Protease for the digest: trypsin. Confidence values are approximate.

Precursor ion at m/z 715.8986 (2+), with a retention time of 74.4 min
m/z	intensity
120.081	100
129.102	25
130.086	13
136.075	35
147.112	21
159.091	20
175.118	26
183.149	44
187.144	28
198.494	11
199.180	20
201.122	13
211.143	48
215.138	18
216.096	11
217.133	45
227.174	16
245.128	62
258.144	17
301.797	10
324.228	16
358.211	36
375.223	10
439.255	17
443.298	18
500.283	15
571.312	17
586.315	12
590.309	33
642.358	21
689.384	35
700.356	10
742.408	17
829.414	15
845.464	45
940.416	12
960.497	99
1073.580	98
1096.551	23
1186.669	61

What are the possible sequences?
FPLLDGVVSQVEK - 99%

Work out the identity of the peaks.
120.081: immonium F
960.497: y9+
1073.580: y10+
245.128: b2+
1186.669: y11+
211.143: internal-PL
845.464: y8+
217.133: a2+
183.149: internal-PL-CO
358.211: b3+
689.384: y6+
590.309: y5+
129.102: y1-H2O+
147.112: y1+
642.358: y12++
199.180: internal-LL-CO
258.144: y2-H2O+
742.408: b7+
439.255: internal-PLLD
227.174: internal-LL
324.228: internal-PLL
130.086: y1-NH3+
586.315: b5+
216.096: internal-SQ
375.223: y3+

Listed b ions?
b2, b3, b5 and b7.

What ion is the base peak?
It is immonium F at m/z 120.081: the immonium ion of phenylalanine.

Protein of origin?
Uncharacterized protein (SMACR_05836, A0A8S8ZFT8), residues 405 to 417.